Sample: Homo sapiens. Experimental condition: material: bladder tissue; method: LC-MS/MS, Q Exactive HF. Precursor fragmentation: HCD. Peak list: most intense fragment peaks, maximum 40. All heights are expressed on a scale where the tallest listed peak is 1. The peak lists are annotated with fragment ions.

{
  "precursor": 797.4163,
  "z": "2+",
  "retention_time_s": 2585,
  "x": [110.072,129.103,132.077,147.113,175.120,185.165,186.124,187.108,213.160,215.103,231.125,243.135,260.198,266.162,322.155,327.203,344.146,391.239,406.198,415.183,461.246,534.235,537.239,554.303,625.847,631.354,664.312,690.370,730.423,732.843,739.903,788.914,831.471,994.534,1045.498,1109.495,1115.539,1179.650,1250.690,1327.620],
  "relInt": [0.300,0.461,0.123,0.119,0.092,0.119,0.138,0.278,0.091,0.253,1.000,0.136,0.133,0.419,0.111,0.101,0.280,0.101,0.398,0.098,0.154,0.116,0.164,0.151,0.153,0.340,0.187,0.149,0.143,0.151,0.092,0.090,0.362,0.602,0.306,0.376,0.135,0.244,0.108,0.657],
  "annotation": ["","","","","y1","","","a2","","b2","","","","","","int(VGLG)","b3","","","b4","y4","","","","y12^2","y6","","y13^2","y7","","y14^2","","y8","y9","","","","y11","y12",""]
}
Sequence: N[Deamidated]VEAGKYTVGLGQTR
Assignment confidence: confident
Molecular formula: C68H112N20O24 | Precursor mass error: +1.4 ppm | Matched intensity: 37% | Source protein: Hydroxymethylglutaryl-CoA synthase, mitochondrial (HMGCS2, P54868) | Protein positions: 78-92 | Taxon: Homo sapiens | Residues whose order the peaks leave open: G5-K6, G10-L11, G12-T14